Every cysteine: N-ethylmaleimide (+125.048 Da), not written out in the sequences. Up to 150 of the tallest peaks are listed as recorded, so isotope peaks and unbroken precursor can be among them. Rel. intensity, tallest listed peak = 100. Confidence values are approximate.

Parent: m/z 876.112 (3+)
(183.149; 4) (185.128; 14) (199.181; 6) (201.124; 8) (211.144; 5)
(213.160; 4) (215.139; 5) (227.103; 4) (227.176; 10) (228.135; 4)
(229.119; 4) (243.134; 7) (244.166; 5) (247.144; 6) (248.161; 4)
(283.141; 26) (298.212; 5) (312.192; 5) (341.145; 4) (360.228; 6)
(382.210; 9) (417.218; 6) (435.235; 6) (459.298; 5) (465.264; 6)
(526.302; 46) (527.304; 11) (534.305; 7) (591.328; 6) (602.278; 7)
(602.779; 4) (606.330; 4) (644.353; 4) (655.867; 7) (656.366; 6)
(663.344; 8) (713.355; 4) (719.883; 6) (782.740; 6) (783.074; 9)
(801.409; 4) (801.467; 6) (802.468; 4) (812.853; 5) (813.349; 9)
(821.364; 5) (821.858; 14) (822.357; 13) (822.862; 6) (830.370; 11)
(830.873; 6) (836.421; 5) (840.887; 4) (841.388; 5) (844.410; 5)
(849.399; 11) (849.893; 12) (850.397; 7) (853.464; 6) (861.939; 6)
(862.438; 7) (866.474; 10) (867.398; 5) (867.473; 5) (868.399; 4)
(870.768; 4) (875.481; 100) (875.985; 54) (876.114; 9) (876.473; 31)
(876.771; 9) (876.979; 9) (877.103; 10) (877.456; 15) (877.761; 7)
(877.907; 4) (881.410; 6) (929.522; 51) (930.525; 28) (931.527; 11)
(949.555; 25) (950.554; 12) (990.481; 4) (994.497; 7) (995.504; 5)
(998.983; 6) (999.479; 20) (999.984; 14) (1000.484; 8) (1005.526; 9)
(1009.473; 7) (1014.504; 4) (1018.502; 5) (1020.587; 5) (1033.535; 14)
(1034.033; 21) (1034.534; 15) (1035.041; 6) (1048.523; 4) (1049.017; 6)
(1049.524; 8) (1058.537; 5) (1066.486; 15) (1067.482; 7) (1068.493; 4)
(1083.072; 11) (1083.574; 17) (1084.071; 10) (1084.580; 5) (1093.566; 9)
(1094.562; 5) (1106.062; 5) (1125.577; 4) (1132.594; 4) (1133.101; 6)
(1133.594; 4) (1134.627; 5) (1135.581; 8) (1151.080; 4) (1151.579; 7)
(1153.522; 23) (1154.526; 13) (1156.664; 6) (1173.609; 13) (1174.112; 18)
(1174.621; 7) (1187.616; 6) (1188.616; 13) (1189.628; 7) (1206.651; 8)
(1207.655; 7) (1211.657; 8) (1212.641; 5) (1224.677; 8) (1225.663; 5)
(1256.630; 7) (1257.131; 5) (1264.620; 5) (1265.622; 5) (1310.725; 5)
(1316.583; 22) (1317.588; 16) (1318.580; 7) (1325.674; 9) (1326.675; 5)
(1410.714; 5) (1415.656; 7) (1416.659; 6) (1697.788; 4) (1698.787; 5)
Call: none found
Measured neutral mass: 2625.314 Da

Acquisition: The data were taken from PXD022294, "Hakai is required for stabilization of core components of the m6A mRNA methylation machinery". Species: Drosophila melanogaster. Recorded for this sample: strain: S2R+; material: cells; silac mix: Hakai knockdown (heavy) vs lacZ control knockdown (light), forward. The proteins had been digested by trypsin. Instrument: Q Exactive Plus (fragmentation by HCD).